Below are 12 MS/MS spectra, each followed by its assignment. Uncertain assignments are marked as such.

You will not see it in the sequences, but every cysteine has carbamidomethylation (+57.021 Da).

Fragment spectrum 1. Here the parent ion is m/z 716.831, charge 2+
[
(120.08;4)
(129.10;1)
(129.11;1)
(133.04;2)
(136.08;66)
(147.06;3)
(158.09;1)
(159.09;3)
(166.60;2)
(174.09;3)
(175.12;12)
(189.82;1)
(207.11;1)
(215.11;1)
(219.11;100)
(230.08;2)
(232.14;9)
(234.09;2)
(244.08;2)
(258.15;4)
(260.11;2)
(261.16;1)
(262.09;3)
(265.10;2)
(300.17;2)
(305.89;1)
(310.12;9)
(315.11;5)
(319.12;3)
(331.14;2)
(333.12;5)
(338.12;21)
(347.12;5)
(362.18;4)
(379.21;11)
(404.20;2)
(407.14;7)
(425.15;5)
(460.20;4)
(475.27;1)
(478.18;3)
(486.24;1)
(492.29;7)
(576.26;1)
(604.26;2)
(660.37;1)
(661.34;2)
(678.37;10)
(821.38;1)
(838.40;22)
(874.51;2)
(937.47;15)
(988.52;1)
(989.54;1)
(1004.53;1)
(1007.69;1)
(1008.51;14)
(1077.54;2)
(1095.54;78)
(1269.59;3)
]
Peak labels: 175.12 (y1 +R), 232.14 (y2 +G), 379.21 (y3 +F), 492.29 (y4 +L), 678.37 (y5 +W), 838.40 (y6 +C), 937.47 (y7 +V), 1008.51 (y8 +A), 1095.54 (y9 +S), 338.12 (b2 +[+43.0058]-YM), 425.15 (b3 +S), 158.09 (y1-NH3), 215.11 (y2-NH3), 362.18 (y3-NH3), 475.27 (y4-NH3), 821.38 (y6-NH3), 1077.54 (y9-H2O), 407.14 (b3-H2O), 478.18 (b4-H2O), 310.12 (a2), 258.15 (int SAV), 260.11 (int VC), 261.16 (int LF), 300.17 (int WL), 319.12 (int CW-CO), 331.14 (int AVC), 347.12 (int CW), 460.20 (int CWL), 120.08 (F immonium), 129.11 (R immonium), 133.04 (C(cam) immonium), 136.08 (Y immonium), 159.09 (W immonium)
Assignment: [+43.0058]-YMSAVCWLFGR (0.99)
Modifications: carbamylation on the N-terminus | Elemental formula: C65H93N17O16S2 | Monoisotopic mass: 1431.6428 Da | Order not fixed by the main ion series: Y1-M2

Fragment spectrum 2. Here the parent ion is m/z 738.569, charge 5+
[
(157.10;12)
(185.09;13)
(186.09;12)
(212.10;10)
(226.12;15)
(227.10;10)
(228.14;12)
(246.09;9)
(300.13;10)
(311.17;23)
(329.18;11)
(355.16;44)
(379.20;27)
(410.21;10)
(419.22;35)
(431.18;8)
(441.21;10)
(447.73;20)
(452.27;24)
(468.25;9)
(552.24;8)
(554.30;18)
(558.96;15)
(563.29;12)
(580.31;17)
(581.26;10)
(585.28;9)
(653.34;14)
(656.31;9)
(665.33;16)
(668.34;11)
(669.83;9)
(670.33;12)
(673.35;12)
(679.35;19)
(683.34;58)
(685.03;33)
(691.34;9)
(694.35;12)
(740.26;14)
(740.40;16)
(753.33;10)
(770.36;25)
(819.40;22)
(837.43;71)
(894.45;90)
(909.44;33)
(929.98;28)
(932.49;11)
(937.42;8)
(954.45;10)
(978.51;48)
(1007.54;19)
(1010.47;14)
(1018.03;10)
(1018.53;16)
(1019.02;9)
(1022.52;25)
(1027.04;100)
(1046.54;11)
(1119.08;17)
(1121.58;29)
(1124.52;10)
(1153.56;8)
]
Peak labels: 452.27 (y4), 653.34 (y6 +SN), 837.43 (y8 +PS), 419.22 (y8++), 894.45 (y9 +G), 447.73 (y9++), 1007.54 (y10 +L), 1121.58 (y11 +N), 558.96 (y16+++), 929.98 (y18++ +PS), 978.51 (y19++ +P), 1027.04 (y20++ +P), 685.03 (y20+++), 1119.08 (y22++ +PS), 329.18 (b3 +ISQ), 554.30 (b5 +PQ), 683.34 (b6 +E), 909.44 (b8 +PE), 1022.52 (b9 +L), 1153.56 (b10 +M), 410.21 (y8-H2O++), 673.35 (y13-NH3++), 1018.03 (y20-H2O++), 311.17 (b3-H2O), 665.33 (b6-H2O), 157.10 (int PS-CO), 185.09 (int PS), 186.09 (int NA), 212.10 (int NP), 226.12 (int QP), 227.10 (int EP), 228.14 (int IN), 246.09 (int MN), 300.13 (int NAN), 355.16 (int PQE), 379.20 (int PSPP), 431.18 (int MNAN), 441.21 (int SQPQ), 563.29 (int PSPPPS), 581.26 (int PQEPE), 585.28 (int PELMN), 656.31 (int PELMNA), 668.34 (int PSQQIN), 694.35 (int PQEPEL), 1018.53 (y20-H2O++ iso1)
Assignment: ISQPQEPELMNANPSPPPSPSQQINLGPSSNPHAK (0.99)
Modifications: none | Elemental formula: C158H250N46O54S | Monoisotopic mass: 3687.7951 Da | Order not fixed by the main ion series: I1-Q3, P4-Q5, P7-E8, N11-N13, P14-S15, P18-S19, P20-I24, P28-S29, S30-N31, P32-K35

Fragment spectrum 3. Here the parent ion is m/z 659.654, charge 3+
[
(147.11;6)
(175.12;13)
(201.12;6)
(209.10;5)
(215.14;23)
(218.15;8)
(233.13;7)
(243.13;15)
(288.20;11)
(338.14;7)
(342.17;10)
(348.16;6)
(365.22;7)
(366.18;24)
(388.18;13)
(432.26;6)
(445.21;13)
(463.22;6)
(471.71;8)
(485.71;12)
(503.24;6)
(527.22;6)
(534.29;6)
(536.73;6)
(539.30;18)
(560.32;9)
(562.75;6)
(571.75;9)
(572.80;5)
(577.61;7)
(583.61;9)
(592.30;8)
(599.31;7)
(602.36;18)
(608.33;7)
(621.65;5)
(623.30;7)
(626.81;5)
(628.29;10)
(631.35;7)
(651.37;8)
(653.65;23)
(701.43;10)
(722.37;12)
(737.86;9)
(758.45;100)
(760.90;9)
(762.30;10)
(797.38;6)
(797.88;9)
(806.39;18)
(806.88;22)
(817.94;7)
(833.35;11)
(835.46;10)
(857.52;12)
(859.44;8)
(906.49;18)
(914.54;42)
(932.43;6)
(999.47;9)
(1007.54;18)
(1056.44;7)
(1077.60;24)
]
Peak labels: 147.11 (y1 +K), 218.15 (y2 +A), 365.22 (y3 +F), 623.30 (y5 +EE), 722.37 (y6 +V), 835.46 (y7 +L), 906.49 (y8 +A), 1007.54 (y9 +T), 572.80 (y10++ +H), 608.33 (y11++ +A), 737.86 (y14++ +GSN[+0.9840]), 806.39 (y15++ +H), 583.61 (y16+++ +H), 366.18 (b3 +DLH), 503.24 (b4 +H), 833.35 (b8), 485.71 (b9++ +H), 571.75 (b11++ +TA), 628.29 (b12++ +L), 599.31 (y11-H2O++), 797.38 (y15-H2O++), 348.16 (b3-H2O), 527.22 (b10-H2O++), 562.75 (b11-H2O++), 201.12 (a2), 653.65 (precursor-H2O+++)
Assignment: DLHHGSN[+0.9840]AHTALVEEFAK (0.99)
Modifications: deamidation on N7 | Elemental formula: C86H129N25O29 | Monoisotopic mass: 1975.9388 Da | Order not fixed by the main ion series: D1-L2, G5-N7

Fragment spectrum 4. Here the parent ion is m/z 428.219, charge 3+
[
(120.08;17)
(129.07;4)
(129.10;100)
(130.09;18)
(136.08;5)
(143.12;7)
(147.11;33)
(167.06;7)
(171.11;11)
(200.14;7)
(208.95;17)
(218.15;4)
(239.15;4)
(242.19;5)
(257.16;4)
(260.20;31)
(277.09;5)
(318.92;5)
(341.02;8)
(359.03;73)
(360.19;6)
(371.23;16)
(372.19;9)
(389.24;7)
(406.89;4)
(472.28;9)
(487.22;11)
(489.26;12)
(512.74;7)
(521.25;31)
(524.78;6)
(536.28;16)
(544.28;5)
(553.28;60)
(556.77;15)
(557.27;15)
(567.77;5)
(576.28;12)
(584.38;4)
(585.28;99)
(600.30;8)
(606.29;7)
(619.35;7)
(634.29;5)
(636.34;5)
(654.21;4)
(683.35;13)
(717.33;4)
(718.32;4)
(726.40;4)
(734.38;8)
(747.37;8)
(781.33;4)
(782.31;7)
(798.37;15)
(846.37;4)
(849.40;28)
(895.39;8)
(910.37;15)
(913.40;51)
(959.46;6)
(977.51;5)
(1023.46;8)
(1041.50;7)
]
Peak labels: 147.11 (y1 +K), 260.20 (y2 +I), 389.24 (y3 +E), 536.28 (y4 +M[+15.9949]), 683.35 (y5 +F), 798.37 (y6 +D), 913.40 (y7 +D), 1041.50 (y8 +K), 521.25 (y8++), 556.77 (y9++ +A), 585.28 (y10++ +G), 171.11 (b2 +LG), 600.30 (b6), 747.37 (b7 +F), 1023.46 (b9 +M[+15.9949]E), 129.10 (y1-H2O), 130.09 (y1-NH3), 242.19 (y2-H2O), 371.23 (y3-H2O), 472.28 (y4-CH4SO), 619.35 (y5-CH4SO), 734.38 (y6-CH4SO), 849.40 (y7-CH4SO), 895.39 (y7-H2O), 977.51 (y8-CH4SO), 489.26 (y8-CH4SO++), 512.74 (y8-NH3++), 553.28 (y10-CH4SO++), 576.28 (y10-H2O++), 143.12 (a2), 406.89 (precursor-CH4SO+++), 129.07 (int GA), 200.14 (int AK), 257.16 (int GAK), 277.09 (int M[+15.9949]E), 372.19 (int GAKD), 120.08 (F immonium), 557.27 (y9++ iso1)
Assignment: LGAKDDFM[+15.9949]EIK (0.99)
Modifications: oxidation on M8 | Elemental formula: C56H91N13O19S | Monoisotopic mass: 1281.6275 Da | Order not fixed by the main ion series: none

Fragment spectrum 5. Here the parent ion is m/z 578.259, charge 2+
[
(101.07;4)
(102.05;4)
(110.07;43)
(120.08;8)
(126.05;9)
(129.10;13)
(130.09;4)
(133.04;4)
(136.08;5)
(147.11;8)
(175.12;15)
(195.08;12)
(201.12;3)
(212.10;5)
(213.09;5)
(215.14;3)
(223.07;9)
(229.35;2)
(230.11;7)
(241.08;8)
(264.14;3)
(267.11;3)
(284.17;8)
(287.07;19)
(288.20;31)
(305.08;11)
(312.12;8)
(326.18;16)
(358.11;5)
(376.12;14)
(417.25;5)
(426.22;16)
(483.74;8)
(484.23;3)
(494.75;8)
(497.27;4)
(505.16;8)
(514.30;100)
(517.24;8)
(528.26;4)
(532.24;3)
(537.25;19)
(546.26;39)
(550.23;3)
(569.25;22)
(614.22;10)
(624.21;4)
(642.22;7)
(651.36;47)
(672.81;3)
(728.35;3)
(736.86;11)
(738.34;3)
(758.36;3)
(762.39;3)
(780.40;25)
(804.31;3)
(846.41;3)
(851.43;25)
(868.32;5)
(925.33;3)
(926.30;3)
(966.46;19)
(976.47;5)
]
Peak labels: 175.12 (y1 +R), 288.20 (y2 +L), 514.30 (y4 +PE), 651.36 (y5 +H), 326.18 (y5++), 780.40 (y6 +E), 851.43 (y7 +A), 426.22 (y7++), 966.46 (y8 +D), 483.74 (y8++), 305.08 (b2 +[+42.0106]-M[+15.9949]D), 376.12 (b3 +A), 505.16 (b4 +E), 642.22 (b5 +H), 868.32 (b7 +PE), 497.27 (y4-NH3), 762.39 (y6-H2O), 241.08 (b2-CH4SO), 287.07 (b2-H2O), 312.12 (b3-CH4SO), 358.11 (b3-H2O), 624.21 (b5-H2O), 804.31 (b7-CH4SO), 614.22 (a5), 546.26 (precursor-CH4SO++), 569.25 (precursor-H2O++), 267.11 (int EH), 102.05 (E immonium), 110.07 (H immonium)
Assignment: [+42.0106]-M[+15.9949]DAEHPELR (0.99)
Modifications: acetylation on the N-terminus and oxidation on M1 | Elemental formula: C47H74N14O18S | Monoisotopic mass: 1154.5026 Da | Order not fixed by the main ion series: P6-E7

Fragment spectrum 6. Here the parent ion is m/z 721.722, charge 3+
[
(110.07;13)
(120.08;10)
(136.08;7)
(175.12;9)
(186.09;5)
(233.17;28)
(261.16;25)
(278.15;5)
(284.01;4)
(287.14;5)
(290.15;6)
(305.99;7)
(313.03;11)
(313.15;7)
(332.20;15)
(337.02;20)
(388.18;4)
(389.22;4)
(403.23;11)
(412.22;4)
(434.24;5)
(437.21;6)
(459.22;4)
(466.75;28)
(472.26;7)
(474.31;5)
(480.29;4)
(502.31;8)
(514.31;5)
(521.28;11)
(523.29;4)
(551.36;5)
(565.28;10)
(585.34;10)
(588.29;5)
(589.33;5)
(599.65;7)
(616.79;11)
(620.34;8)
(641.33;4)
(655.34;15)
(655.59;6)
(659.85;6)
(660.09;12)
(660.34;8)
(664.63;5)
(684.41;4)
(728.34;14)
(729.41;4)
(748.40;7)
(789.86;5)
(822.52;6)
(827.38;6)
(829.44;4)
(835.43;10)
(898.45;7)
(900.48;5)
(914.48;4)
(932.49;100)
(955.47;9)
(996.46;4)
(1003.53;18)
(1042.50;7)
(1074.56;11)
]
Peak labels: 278.15 (y2 +MK), 434.24 (y4 +GV), 521.28 (y5 +S), 620.34 (y6 +V), 748.40 (y7 +Q), 835.43 (y8 +S), 932.49 (y9 +P), 466.75 (y9++), 1003.53 (y10 +A), 1074.56 (y11 +A), 261.16 (b2 +LF), 332.20 (b3 +A), 403.23 (b4 +A), 589.33 (b6 +VS), 914.48 (y9-H2O), 684.41 (b7-H2O), 233.17 (a2), 186.09 (int GQ), 287.14 (int TGQ), 290.15 (int FAA), 313.15 (int PSQ), 388.18 (int TTGQ), 389.22 (int FAAV), 412.22 (int PSQV), 120.08 (F immonium)
Assignment: LFAAVSITTGQAAPSQVSGVMK (0.99)
Modifications: none | Elemental formula: C95H159N25O30S | Monoisotopic mass: 2162.1405 Da | Order not fixed by the main ion series: L1-F2, V5-S6, I7-Q11, G19-V20, M21-K22

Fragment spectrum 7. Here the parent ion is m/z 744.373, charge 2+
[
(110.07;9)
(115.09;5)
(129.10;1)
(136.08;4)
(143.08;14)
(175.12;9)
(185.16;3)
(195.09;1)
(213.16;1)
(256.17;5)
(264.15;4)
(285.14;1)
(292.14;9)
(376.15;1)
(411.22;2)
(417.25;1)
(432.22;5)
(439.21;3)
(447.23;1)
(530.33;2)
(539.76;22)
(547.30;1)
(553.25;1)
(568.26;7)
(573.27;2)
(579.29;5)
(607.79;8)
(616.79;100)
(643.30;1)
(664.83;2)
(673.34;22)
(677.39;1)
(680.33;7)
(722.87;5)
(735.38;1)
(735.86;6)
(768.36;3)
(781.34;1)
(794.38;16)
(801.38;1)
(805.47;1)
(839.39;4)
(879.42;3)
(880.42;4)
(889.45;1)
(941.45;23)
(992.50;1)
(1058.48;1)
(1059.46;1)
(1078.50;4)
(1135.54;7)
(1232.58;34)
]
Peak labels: 175.12 (y1 +R), 432.22 (y4 +GAE), 579.29 (y5 +F), 680.33 (y6 +T), 794.38 (y7 +N), 941.45 (y8 +F), 1078.50 (y9 +H), 539.76 (y9++), 1135.54 (y10 +G), 568.26 (y10++), 1232.58 (y11 +P), 616.79 (y11++), 673.34 (y12++ +L), 143.08 (b1 +[+43.0058]-V), 256.17 (b2 +L), 547.30 (b5 +PGH), 607.79 (y11-H2O++), 115.09 (a1), 735.38 (precursor-H2O++), 735.86 (precursor-NH3++), 195.09 (int GH), 285.14 (int HF), 292.14 (int PGH), 439.21 (int PGHF), 110.07 (H immonium)
Assignment: [+43.0058]-VLPGHFNTFGAER (0.99)
Modifications: carbamylation on the N-terminus | Elemental formula: C67H98N20O19 | Monoisotopic mass: 1486.7317 Da | Order not fixed by the main ion series: G10-E12

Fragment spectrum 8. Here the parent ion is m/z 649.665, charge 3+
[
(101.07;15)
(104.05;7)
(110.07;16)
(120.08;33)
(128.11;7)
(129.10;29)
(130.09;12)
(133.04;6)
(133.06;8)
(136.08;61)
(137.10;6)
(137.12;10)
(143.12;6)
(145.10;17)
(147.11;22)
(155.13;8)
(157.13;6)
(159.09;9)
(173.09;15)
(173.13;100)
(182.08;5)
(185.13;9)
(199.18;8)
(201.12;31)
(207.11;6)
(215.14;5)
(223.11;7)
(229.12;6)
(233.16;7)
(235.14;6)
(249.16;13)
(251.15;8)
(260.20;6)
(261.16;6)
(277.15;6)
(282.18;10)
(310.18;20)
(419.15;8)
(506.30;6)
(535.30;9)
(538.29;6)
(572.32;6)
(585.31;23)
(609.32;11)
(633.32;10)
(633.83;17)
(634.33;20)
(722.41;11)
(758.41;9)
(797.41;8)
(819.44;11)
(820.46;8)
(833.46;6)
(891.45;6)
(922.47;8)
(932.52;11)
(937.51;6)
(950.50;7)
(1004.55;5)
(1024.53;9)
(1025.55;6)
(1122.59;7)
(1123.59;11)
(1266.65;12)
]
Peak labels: 147.11 (y1 +K), 310.18 (y2 +Y), 538.29 (y4 +DL), 609.32 (y5 +A), 722.41 (y6 +L), 937.51 (y8 +SQ), 1024.53 (y9 +S), 251.15 (b2 +IH), 535.30 (b5 +NLG), 129.10 (y1-H2O), 130.09 (y1-NH3), 101.07 (Q immonium), 110.07 (H immonium), 133.04 (C(cam) immonium), 136.08 (Y immonium)
Assignment: IHNLGLN[+0.9840]CSSQLADLYK (0.55); alternatively IHNLGLNCSSQLADLYK as its M+1 isotope (0.30); alternatively IHN[+0.9840]LGLNCSSQLADLYK (0.10)

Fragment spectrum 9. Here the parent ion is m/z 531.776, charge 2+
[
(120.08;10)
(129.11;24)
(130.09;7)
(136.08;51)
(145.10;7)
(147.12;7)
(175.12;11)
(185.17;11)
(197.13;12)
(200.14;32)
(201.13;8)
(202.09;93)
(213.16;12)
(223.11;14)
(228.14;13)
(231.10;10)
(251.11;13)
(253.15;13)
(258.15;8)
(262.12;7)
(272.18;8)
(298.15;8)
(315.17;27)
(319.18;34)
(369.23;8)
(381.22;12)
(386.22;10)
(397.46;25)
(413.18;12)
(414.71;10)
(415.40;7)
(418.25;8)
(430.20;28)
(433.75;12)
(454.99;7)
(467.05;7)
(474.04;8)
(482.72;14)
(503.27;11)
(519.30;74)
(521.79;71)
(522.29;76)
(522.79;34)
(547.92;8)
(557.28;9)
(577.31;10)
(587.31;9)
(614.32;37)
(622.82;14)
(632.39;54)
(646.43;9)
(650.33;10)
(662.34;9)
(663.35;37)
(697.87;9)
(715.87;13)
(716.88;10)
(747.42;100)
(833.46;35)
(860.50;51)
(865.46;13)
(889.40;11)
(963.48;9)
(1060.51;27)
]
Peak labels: 319.18 (y3 +GSR), 418.25 (y4 +V), 860.50 (y8)
Assignment: SNLDITVGSR as its M+1 isotope (0.90)
Modifications: none | Elemental formula: C43H76N14O17 | Monoisotopic mass: 1060.5513 Da | Order not fixed by the main ion series: S1-N2, L3-T6, G8-R10

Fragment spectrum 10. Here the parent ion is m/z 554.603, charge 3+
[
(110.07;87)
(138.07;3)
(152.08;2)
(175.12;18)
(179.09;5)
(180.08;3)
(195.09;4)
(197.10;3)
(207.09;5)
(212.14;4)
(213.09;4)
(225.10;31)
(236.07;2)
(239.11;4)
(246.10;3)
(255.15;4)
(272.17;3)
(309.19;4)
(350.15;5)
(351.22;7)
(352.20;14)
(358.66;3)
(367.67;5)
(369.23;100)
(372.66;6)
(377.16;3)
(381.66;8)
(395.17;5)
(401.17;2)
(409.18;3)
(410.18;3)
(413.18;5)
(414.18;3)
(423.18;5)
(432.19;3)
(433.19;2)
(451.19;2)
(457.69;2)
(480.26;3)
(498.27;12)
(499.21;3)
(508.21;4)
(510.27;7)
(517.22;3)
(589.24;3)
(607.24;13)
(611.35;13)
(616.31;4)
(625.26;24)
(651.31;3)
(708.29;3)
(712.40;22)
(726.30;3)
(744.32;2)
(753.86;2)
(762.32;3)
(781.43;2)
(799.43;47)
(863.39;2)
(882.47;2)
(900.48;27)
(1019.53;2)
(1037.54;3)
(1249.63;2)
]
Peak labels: 175.12 (y1 +R), 272.17 (y2 +P), 369.23 (y3 +P), 498.27 (y4 +E), 611.35 (y5 +L), 712.40 (y6 +T), 799.43 (y7 +S), 900.48 (y8 +T), 1037.54 (y9 +H), 1249.63 (y11 +PD), 225.10 (b2 +HS), 413.18 (b4 +ST), 625.26 (b6 +PD), 762.32 (b7 +H), 381.66 (b7++), 432.19 (b8++ +T), 255.15 (y2-NH3), 351.22 (y3-H2O), 352.20 (y3-NH3), 480.26 (y4-H2O), 781.43 (y7-H2O), 882.47 (y8-H2O), 1019.53 (y9-H2O), 510.27 (y9-H2O++), 616.31 (y11-H2O++), 753.86 (y14-H2O++), 395.17 (b4-H2O), 607.24 (b6-H2O), 372.66 (b7-H2O++), 423.18 (b8-H2O++), 517.22 (b10-H2O++), 197.10 (a2), 213.09 (int PD), 239.11 (int HT), 350.15 (int PDH), 401.17 (int STPD), 451.19 (int TPDH), 110.07 (H immonium)
Assignment: HSSTPDHTSTLEPPR (0.99)
Modifications: none | Elemental formula: C69H108N22O26 | Monoisotopic mass: 1660.7805 Da | Order not fixed by the main ion series: H1-S2, S3-T4, P5-D6

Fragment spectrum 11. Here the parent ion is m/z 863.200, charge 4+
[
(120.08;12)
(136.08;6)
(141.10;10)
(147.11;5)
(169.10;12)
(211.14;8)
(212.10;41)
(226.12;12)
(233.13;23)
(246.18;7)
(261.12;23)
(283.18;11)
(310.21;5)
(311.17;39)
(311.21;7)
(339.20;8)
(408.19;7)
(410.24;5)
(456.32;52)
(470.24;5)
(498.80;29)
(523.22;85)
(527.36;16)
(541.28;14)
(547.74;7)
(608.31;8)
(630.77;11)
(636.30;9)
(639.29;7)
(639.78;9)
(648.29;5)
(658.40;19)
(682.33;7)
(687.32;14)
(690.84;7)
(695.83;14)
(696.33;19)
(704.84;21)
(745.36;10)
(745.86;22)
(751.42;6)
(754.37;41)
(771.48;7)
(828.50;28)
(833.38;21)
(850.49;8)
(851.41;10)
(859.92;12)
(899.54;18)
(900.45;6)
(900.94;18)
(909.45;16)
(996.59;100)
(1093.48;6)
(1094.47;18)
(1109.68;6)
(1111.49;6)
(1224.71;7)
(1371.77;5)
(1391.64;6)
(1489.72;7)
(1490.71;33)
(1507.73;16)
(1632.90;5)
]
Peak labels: 147.11 (y1 +K), 246.18 (y2 +V), 456.32 (y4 +PL), 527.36 (y5 +A), 658.40 (y6 +M), 771.48 (y7 +L), 828.50 (y8 +G), 899.54 (y9 +A), 996.59 (y10 +P), 498.80 (y10++), 1109.68 (y11 +L), 1224.71 (y12 +D), 1371.77 (y13 +F), 1111.49 (b10), 648.29 (b12++ +PS), 704.84 (b13++ +L), 1507.73 (b14 +V), 754.37 (b14++), 859.92 (b16++ +PN), 909.45 (b17++ +V), 1093.48 (b10-H2O), 1094.47 (b10-NH3), 547.74 (b10-NH3++), 639.29 (b12-H2O++), 639.78 (b12-NH3++), 1391.64 (b13-NH3), 695.83 (b13-H2O++), 696.33 (b13-NH3++), 1489.72 (b14-H2O), 1490.71 (b14-NH3), 745.36 (b14-H2O++), 745.86 (b14-NH3++), 851.41 (b16-NH3++), 900.45 (b17-H2O++), 900.94 (b17-NH3++), 141.10 (int PA-CO), 169.10 (int PA), 211.14 (int LP), 212.10 (int PN), 226.12 (int PAG), 233.13 (int PY-CO), 261.12 (int PY), 310.21 (int LVP), 311.17 (int VPN), 339.20 (int LPAG), 408.19 (int PYF), 410.24 (int VPNV), 470.24 (int PAGLM), 523.22 (int PYFD), 541.28 (int PAGLMA), 636.30 (int PYFDL), 120.08 (F immonium), 136.08 (Y immonium)
Assignment: QGPPHINHDDPSLVPNVPYFDLPAGLMAPLVK as its M+1 isotope (0.90)
Modifications: none | Elemental formula: C159H242N40O44S | Monoisotopic mass: 3447.7649 Da | Order not fixed by the main ion series: Q1-D10, P11-S12, P15-N16, P18-Y19, P29-L30

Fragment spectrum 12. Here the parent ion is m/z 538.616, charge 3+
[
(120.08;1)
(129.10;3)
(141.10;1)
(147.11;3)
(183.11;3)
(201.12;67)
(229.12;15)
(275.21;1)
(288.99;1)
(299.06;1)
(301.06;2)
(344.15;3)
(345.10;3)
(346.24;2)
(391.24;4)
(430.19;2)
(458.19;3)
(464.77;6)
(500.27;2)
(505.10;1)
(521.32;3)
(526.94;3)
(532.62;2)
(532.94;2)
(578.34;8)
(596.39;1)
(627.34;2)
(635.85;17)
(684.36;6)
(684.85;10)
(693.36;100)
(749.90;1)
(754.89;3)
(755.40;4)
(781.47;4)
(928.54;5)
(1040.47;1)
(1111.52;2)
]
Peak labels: 147.11 (y1 +K), 275.21 (y2 +K), 346.24 (y3 +A), 596.39 (y5 +HL), 781.47 (y7 +GQ), 391.24 (y7++), 928.54 (y8 +F), 464.77 (y8++), 521.32 (y9++ +L), 578.34 (y10++ +N), 635.85 (y11++ +D), 693.36 (y12++ +D), 749.90 (y13++ +L), 500.27 (y13+++), 229.12 (b2 +DL), 344.15 (b3 +D), 129.10 (y1-H2O), 684.36 (y12-H2O++), 684.85 (y12-NH3++), 201.12 (a2), 532.94 (precursor-NH3+++), 345.10 (int DDN), 458.19 (int LDDN), 120.08 (F immonium)
Assignment: DLDDNLFGQHLAKK (0.99)
Modifications: none | Elemental formula: C71H112N20O23 | Monoisotopic mass: 1612.8209 Da | Order not fixed by the main ion series: G8-Q9, H10-L11

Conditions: The origin of the sample is Homo sapiens. Digested with trypsin. The method of fragmentation was HCD.